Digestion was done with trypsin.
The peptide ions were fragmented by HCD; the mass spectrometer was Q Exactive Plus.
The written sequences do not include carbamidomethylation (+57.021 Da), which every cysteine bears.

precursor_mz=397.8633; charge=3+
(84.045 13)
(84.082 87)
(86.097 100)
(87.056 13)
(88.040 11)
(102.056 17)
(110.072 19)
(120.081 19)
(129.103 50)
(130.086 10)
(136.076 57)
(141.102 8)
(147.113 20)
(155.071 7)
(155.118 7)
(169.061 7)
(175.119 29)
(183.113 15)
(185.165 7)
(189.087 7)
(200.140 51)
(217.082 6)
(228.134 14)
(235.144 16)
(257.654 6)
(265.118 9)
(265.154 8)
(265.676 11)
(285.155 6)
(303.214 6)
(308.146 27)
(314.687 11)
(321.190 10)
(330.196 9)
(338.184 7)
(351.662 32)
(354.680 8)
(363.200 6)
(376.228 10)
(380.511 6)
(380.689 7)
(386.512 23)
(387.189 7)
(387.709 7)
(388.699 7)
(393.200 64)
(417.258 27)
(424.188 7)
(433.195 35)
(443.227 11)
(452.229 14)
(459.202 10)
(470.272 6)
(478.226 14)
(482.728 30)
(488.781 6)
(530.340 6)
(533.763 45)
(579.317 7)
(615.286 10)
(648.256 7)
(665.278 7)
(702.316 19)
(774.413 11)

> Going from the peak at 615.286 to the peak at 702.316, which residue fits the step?
Gap: 87.030 | Match: serine (S) | Residue mass: 87.032

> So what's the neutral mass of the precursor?
1190.568 Da [(m/z − 1.00728) × 3].

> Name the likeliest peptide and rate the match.
NLVYSHDTSR [high, 99%]

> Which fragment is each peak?
* 86.097 = immonium L/I
* 87.056 = a1
* 88.040 = immonium D
* 110.072 = immonium H
* 136.076 = immonium Y
* 175.119 = y1
* 189.087 = internal TS
* 200.140 = a2
* 217.082 = internal DT
* 228.134 = b2
* 308.146 = y5^2+
* 351.662 = y6^2+
* 363.200 = y3
* 424.188 = y7-H2O^2+
* 433.195 = y7^2+
* 478.226 = y4
* 482.728 = y8^2+
* 615.286 = y5
* 702.316 = y6